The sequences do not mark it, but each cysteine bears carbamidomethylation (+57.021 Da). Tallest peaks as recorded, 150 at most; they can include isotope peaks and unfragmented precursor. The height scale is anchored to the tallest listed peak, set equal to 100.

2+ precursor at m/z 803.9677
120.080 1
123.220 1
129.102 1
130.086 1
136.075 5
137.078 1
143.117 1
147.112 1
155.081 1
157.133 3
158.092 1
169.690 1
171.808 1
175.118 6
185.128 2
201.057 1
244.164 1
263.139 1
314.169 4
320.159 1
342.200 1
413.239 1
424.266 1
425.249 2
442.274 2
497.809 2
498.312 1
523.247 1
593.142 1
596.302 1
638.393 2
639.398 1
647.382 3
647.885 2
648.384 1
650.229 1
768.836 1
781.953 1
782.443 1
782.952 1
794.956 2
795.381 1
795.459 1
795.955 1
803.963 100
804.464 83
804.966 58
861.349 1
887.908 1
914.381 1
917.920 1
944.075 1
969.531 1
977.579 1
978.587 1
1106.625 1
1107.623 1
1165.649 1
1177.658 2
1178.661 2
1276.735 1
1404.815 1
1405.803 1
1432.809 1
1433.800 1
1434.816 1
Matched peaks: y1+ +R (175.12) | y4+ +PGL (442.27) | y6+ +PV (638.39) | y9++ +TVR (497.81) | y12++ +VAE (647.38) | b2+ +AI (185.13) | b3+ +E (314.17) | b4+ +V (413.24) | b9+ (969.53) | b11+ +PV (1165.65) | b14+ +PGL (1432.81) | y1-NH3+ (158.09) | y4-H2O+ (424.27) | y4-NH3+ (425.25) | y9-NH3+ (977.58) | y10-NH3+ (1106.63) | y11-NH3+ (1177.66) | y12-NH3+ (1276.74) | a2+ (157.13) | a14+ (1404.82) | parent-H2O++ (794.96) | parent++ (803.96) | internal-PG (155.08) | internal-IEV (342.20) | y9++ isotope (498.31) | y6+ isotope (639.40) | y12++ isotope (647.89) | y12++ 2nd isotope (648.38) | parent-H2O++ isotope (795.46) | parent-H2O++ 2nd isotope (795.96) | parent++ isotope (804.46) | parent++ 2nd isotope (804.97) | y9-NH3+ isotope (978.59) | y10-NH3+ isotope (1107.62) | y11-NH3+ isotope (1178.66)
ID: AIEVAETVRPVPGLR
Match confidence: very high, 99%
Elemental formula: C71H123N21O21; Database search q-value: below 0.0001; Measured neutral mass: 1605.921 Da; Order taken from the database: A1-I2, A5-E6, T7-R9, P10-V11, P12-L14

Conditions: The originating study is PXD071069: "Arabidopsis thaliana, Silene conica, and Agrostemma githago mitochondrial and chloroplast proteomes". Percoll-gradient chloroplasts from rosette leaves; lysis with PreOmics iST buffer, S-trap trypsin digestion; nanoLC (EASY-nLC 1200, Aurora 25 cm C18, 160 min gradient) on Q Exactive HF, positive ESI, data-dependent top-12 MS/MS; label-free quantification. Conditions of this sample: organism: Arabidopsis thaliana; strain: Col-0; material: purified chloroplasts from rosette leaves; time: about 9 weeks after sowing; medium: potting mix, short day (10 h light); extract: PreOmics iST lysis, S-trap tryptic digest. Cleavage enzyme: trypsin. Note that the data were acquired on Q Exactive HF with HCD fragmentation.